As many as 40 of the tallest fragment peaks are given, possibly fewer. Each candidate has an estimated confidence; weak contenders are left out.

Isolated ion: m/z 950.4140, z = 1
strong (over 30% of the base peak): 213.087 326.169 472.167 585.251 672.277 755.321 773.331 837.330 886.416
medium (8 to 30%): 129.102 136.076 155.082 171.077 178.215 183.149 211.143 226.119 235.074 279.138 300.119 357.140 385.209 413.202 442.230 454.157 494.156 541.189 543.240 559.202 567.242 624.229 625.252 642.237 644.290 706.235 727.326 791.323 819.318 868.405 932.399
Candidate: LPDSGDSM(+15.99)L, probability 0.99
Modified residues: oxidation on M8
Molecular formula: C38H63N9O17S
Monoisotopic mass: 949.4063 Da
Matched intensity: 70%
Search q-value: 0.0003
Source protein: Centrosomal protein of 192 kDa (CEP192, Q8TEP8)
Position in protein: 705-713
Species: Homo sapiens
Precursor neutral mass: 949.407 Da
Identified fragments: 279.138 (y2); 625.252 (y6); 837.330 (y8); 211.143 (b2); 326.169 (b3); 413.202 (b4); 585.251 (b6); 672.277 (b7); 819.318 (b8); 773.331 (y8-CH4SO); 567.242 (b6-H2O); 755.321 (b8-CH4SO); 183.149 (a2); 385.209 (a4); 644.290 (a7); 791.323 (a8); 886.416 (precursor-CH4SO); 932.399 (precursor-H2O); 300.119 (int PDS); 357.140 (int PDSG); 472.167 (int PDSGD); 559.202 (int PDSGDS)

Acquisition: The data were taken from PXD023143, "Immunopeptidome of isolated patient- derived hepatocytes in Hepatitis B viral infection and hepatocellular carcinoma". The sample was obtained from Homo sapiens. HLA-I immunoprecipitation from isolated hepatocytes; peptides eluted with 0.15% TFA, 10 kDa filtered, C18/HLB desalted; nanoLC (50 cm C18, 2 h gradient) on Orbitrap Fusion Lumos, positive mode, DDA with HCD fragmentation. Sample details: extract: HLA-I bound peptides (immunoprecipitation). Peptides analyzed as is, no protease digest. Spectra were recorded on Orbitrap Fusion Lumos using HCD fragmentation.